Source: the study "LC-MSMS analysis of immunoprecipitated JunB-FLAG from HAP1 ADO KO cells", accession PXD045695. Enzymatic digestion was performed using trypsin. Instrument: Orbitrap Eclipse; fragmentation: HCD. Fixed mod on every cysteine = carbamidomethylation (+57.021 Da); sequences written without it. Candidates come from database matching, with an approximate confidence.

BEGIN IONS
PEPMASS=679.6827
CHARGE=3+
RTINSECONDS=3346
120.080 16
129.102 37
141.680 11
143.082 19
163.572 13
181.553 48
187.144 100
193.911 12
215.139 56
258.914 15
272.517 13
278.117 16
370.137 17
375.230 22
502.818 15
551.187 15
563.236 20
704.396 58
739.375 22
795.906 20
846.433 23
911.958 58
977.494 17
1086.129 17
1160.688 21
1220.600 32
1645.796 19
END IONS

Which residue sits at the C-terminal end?
R (arginine).

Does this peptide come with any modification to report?
No, nothing to report.

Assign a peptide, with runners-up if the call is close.
1) TLMTIEKDQCISELISR, probability 99%

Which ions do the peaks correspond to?
187.144 (a2); 704.396 (y6); 911.958 (y15++); 215.139 (b2); 1220.600 (y10); 846.433 (y14++); 375.230 (y3); 739.375 (y12++); 795.906 (y13++); 1645.796 (b14-NH3); 977.494 (y8)

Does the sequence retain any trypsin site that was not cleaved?
1, C-terminal to K7.

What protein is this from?
RB1-inducible coiled-coil protein 1 (RB1CC1, Q8TDY2), residues 1127 to 1143.

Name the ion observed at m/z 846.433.
The signal at m/z 846.433 corresponds to y14++, namely the last 14 residues (TIEKDQCISELISR), charge 2+.

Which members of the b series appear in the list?
b2.